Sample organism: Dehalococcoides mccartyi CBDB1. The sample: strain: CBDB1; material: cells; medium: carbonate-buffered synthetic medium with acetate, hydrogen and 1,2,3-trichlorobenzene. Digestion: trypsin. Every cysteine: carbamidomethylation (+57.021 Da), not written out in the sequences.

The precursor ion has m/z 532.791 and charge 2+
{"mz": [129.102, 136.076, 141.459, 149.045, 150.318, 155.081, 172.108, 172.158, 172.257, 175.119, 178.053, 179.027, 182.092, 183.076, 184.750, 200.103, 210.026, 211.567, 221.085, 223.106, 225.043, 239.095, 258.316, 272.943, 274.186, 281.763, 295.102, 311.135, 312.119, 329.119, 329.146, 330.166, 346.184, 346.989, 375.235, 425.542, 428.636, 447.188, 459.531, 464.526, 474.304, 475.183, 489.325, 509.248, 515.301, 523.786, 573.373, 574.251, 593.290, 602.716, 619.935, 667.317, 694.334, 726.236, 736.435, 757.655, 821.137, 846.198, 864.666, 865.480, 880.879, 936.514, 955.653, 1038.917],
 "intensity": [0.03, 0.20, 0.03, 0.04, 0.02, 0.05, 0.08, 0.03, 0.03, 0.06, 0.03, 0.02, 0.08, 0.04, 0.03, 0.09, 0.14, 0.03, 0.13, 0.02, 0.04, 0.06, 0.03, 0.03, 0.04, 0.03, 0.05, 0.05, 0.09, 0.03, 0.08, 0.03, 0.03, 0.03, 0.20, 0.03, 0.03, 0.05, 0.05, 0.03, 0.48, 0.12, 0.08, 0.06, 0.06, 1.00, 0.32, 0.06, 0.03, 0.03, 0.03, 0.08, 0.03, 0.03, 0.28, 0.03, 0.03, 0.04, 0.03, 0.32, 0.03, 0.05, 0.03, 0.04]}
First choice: QAEYVVTVR
Match probability: 0.99
Chemical formula: C47H77N13O15; Calculated monoisotopic mass: 1063.5662 Da; Bond coverage: 8 of 8; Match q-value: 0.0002; Neutral mass: 1063.567 Da
Assigned peaks: [(136.076, "Imm-Y"), (172.108, "a2"), (175.119, "y1"), (182.092, "b2-H2O"), (183.076, "b2-NH3"), (200.103, "b2"), (274.186, "y2"), (311.135, "b3-H2O"), (312.119, "b3-NH3"), (329.146, "b3"), (375.235, "y3"), (474.304, "y4"), (475.183, "b4-NH3"), (523.786, "precursor-H2O++"), (573.373, "y5"), (574.251, "b5-NH3"), (736.435, "y6"), (865.480, "y7"), (936.514, "y8")]